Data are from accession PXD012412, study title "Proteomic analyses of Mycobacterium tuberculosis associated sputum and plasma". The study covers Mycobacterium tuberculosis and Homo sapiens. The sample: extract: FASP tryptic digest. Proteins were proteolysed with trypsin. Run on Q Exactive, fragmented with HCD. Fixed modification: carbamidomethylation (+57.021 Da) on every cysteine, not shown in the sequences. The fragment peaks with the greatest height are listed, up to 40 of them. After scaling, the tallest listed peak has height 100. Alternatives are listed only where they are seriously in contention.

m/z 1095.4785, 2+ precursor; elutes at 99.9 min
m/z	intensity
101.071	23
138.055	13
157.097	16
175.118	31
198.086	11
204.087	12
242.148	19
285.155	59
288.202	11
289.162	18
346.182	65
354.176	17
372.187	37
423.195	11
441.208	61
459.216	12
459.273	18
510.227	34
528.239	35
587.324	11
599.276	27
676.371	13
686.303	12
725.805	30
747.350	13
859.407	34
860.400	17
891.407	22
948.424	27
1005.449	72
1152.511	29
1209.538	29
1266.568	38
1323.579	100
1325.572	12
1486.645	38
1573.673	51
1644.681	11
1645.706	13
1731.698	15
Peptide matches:
1. (carb)-LQSSSASYGGGFGGGSCQLGGGR | 90%
Formula: C88H136N30O34S; Cleavages seen: 19 of 22; Protein match: Keratin, type I cytoskeletal 13 (KRT13, P13646); Location: 5-27; Neutral mass: 2188.942 Da; Stretches of unproven order: S5-A6, G15-S16
Ion assignments: y1 (175.118), y3 (289.162), y4 (346.182), y6 (587.324), y7 (747.350), y9 (891.407), y10 (948.424), y11 (1005.449), y12 (1152.511), y13 (1209.538), y14 (1266.568), y15 (1323.579), y16 (1486.645), y17 (1573.673), b1 (157.097), b2 (285.155), b3 (372.187), b4 (459.216), b18 (1731.698), b3-H2O (354.176), b4-H2O (441.208), b5-H2O (528.239), b6-H2O (599.276), b7-H2O (686.303), internal QL (242.148), immonium Q (101.071)